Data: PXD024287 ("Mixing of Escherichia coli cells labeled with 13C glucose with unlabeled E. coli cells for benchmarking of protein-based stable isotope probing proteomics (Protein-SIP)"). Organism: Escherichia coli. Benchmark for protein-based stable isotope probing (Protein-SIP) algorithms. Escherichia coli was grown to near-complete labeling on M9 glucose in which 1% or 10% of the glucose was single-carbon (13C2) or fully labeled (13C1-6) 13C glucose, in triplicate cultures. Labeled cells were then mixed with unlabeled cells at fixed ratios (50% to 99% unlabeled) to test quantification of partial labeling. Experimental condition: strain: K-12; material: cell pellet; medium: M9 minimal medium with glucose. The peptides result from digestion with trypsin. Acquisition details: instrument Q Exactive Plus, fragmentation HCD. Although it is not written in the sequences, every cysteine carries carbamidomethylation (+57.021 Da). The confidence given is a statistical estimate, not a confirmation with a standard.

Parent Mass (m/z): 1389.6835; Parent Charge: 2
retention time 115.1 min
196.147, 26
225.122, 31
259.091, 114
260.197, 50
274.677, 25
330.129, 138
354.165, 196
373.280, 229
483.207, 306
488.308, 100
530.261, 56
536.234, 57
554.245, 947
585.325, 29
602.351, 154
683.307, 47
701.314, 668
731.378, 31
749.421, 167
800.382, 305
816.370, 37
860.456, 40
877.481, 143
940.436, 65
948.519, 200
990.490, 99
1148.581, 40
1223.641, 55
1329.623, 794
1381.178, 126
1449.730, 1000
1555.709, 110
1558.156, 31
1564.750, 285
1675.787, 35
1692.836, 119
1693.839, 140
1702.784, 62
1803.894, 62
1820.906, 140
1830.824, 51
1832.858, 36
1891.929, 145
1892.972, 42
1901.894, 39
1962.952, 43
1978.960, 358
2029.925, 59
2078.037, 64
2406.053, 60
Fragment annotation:
ion	m/z
y2	260.197
y3	373.280
y4	488.308
y5	602.351
y6	749.421
y7	877.481
y8	948.519
y10	1223.641
y12	1449.730
y13	1564.750
y14	1692.836
y15	1820.906
y16	1891.929
y17	1978.960
y18	2078.037
y20 2+	1148.581
b2	225.122
b3	354.165
b4	483.207
b5	554.245
b6	701.314
b7	800.382
b12	1329.623
b14	1555.709
b15	1702.784
b16	1830.824
b17	1901.894
b18	2029.925
b21	2406.053
y5-NH3	585.325
y7-NH3	860.456
y15-NH3	1803.894
b5-H2O	536.234
b6-H2O	683.307
b9-H2O	940.436
p-NH3 2+	1381.178
internal EE	259.091
internal EEA	330.129
y14 13C	1693.839
Candidate sequences:
  (-17.03)-QLEEAFVSAQKDPEFQAQFNDLLK | very strong, 99%
PTMs: cyclisation to pyroglutamate on the N-terminus | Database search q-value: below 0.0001 | Species: Escherichia coli